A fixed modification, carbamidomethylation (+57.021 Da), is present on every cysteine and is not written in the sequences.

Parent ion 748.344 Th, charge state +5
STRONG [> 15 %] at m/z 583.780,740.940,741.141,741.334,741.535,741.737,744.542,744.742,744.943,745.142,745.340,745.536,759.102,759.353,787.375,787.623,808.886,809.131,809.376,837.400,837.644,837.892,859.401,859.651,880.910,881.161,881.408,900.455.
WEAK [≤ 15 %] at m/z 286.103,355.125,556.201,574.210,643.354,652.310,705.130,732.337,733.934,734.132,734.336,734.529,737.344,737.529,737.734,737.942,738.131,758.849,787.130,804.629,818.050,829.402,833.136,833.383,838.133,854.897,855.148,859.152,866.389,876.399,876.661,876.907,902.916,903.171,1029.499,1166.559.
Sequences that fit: {"ESSSNSLSNSRHGAEERGHHHHHHEAADSSHGKK selected as M+1": "60%"}
Neutral mass: 3736.684 Da (M+1 peak)
Annotation:
ion	m/z
b3-H2O	286.103
b6-H2O	574.210
y11++	583.780
y6	643.354
y12++	652.310
precursor-H2O^5	744.542
precursor-NH3^5	744.742
precursor-NH3^5 iso1	744.943
precursor-NH3^5 iso2	745.142
precursor-NH3^5 iso3	745.340
y9	900.455
y10	1029.499
y11	1166.559

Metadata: Organism of origin: Homo sapiens. Sample details: strain: U2OS; treatment: untreated; time: 0 h; extract: His10-SUMO-2 conjugate purification (denaturing). Enzyme: trypsin. Fragmentation technique: HCD.